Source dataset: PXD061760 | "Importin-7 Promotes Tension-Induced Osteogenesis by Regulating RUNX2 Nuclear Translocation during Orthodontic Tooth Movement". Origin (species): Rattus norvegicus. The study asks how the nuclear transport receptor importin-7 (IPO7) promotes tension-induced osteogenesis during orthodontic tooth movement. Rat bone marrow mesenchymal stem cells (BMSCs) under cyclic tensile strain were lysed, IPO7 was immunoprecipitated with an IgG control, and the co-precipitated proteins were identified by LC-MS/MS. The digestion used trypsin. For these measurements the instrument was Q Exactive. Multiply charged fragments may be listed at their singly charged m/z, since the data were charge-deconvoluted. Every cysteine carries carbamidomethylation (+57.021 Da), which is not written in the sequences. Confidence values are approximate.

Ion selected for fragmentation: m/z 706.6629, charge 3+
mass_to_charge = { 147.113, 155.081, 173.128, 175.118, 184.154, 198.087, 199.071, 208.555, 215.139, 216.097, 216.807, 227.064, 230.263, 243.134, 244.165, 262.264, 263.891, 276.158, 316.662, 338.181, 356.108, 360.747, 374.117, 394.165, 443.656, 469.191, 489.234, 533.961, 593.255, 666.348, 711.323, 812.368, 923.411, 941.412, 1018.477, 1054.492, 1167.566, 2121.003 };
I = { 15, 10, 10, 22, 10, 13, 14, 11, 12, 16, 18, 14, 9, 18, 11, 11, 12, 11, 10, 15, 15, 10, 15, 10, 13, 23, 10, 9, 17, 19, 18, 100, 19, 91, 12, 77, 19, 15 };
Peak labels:
mz,ion
175.12,y1 +R
338.18,y2 +Y
711.32,y5 +NCV
812.37,y6 +T
941.41,y7 +E
1054.49,y8 +I
1167.57,y9 +I
374.12,b3 +EDE
923.41,y7-H2O
227.06,b2-H2O
356.11,b3-H2O
469.19,b4-H2O
198.09,internal TN-H2O
215.14,internal EL-CO
216.10,internal TN
243.13,internal EL
Candidates:
- EDELYETAIIETNCVYR, 0.99
Chemical formula: C91H140N22O34S; Precursor error: +2.2 ppm; Matched intensity: 65%; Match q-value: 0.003; Measured neutral mass: 2116.967 Da